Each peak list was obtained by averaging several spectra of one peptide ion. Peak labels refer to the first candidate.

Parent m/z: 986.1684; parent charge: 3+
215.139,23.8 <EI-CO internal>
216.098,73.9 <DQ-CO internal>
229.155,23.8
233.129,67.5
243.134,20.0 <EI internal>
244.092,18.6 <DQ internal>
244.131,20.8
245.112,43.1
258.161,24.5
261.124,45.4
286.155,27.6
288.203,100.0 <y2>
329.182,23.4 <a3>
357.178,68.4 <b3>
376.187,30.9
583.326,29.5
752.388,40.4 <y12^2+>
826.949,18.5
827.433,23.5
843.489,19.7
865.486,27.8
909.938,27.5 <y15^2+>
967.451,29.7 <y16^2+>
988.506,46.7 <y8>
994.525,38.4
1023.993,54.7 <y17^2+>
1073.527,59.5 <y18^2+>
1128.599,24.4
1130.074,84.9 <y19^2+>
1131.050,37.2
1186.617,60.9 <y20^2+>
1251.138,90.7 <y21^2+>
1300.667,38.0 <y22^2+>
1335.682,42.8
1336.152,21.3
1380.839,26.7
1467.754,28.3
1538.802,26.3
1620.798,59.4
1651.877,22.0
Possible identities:
  LDQVEILVLDEADRMLDMGFIHDIR [90%]
PTMs: none; Protein: ATP-dependent RNA helicase RhlE (rhlE, P25888); Residues: 147-171; Organism: Escherichia coli; Stretches of unproven order: L1-Q3, E11-D13, R14-D17, M18-D23, I24-R25

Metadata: Species sampled: Escherichia coli. Fragmentation: HCD.